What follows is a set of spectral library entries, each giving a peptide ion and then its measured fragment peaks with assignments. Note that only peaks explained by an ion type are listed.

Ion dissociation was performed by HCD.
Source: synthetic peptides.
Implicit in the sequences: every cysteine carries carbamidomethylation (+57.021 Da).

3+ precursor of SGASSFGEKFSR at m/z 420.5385
```text
• mass 117.066 height 10 assignment a2
• mass 120.081 height 1 assignment immonium F
• mass 145.061 height 29 assignment b2
• mass 159.077 height 1 assignment int AS
• mass 198.088 height 1 assignment b3-H2O
• mass 216.098 height 9 assignment b3
• mass 285.119 height 1 assignment b4-H2O
• mass 303.129 height 1 assignment b4
• mass 362.193 height 2 assignment y6^2+
• mass 372.521 height 3 assignment y10^3+
• mass 409.219 height 3 assignment y3
• mass 414.535 height 12 assignment precursor-H2O^3+
• mass 435.727 height 6 assignment y7^2+
• mass 479.243 height 19 assignment y8^2+
• mass 513.749 height 3 assignment y9-H2O^2+
• mass 522.759 height 87 assignment y9^2+
• mass 537.316 height 3 assignment y4
• mass 549.272 height 6 assignment y10-H2O^2+
• mass 558.277 height 100 assignment y10^2+
• mass 577.783 height 5 assignment y11-H2O^2+
• mass 586.788 height 80 assignment y11^2+
• mass 723.380 height 5 assignment y6
• mass 870.447 height 1 assignment y7
• mass 957.481 height 1 assignment y8
```
Assignment confidence: secure